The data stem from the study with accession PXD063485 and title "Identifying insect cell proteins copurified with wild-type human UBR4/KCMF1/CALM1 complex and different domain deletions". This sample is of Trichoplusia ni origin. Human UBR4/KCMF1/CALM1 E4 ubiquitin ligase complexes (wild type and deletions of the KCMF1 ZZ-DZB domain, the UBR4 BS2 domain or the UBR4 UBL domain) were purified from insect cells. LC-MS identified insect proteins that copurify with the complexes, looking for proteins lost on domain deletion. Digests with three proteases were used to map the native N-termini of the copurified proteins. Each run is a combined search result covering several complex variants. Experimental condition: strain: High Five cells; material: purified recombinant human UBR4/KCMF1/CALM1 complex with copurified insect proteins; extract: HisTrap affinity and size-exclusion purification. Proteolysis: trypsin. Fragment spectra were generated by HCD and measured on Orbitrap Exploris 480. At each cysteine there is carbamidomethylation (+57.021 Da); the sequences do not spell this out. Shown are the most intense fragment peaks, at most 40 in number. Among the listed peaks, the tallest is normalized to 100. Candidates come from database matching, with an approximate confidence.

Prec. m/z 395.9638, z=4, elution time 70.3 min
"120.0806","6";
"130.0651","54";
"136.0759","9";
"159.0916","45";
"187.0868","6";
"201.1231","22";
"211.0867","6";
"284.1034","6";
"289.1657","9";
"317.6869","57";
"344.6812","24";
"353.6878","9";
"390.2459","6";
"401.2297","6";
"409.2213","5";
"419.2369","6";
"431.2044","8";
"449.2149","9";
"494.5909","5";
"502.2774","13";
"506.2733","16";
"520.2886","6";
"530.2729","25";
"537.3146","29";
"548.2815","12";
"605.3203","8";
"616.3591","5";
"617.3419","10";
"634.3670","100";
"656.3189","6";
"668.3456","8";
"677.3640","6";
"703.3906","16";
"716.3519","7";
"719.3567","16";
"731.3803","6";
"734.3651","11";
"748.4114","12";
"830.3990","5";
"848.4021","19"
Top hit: VEYRVWNPFRSK
Conf.: 0.99
Mods: none; Chemical formula: C74H109N21O18; Calculated mass: 1579.8259 Da; Error: +0.1 ppm; Bonds covered: 6 of 11; Organism: Trichoplusia ni
What each peak is: 120.0806 (immonium F), 136.0759 (immonium Y), 159.0916 (immonium W), 201.1231 (a2), 317.6869 (y5++), 390.2459 (y3), 401.2297 (internal PFR), 419.2369 (internal YRV), 431.2044 (internal EYR-H2O), 449.2149 (internal EYR), 494.5909 (y11+++), 520.2886 (y4-NH3), 530.2729 (b4-H2O), 537.3146 (y4), 548.2815 (b4), 605.3203 (internal YRVW), 616.3591 (y5-H2O), 617.3419 (y5-NH3), 634.3670 (y5), 668.3456 (y10-NH3++), 731.3803 (y6-NH3), 748.4114 (y6)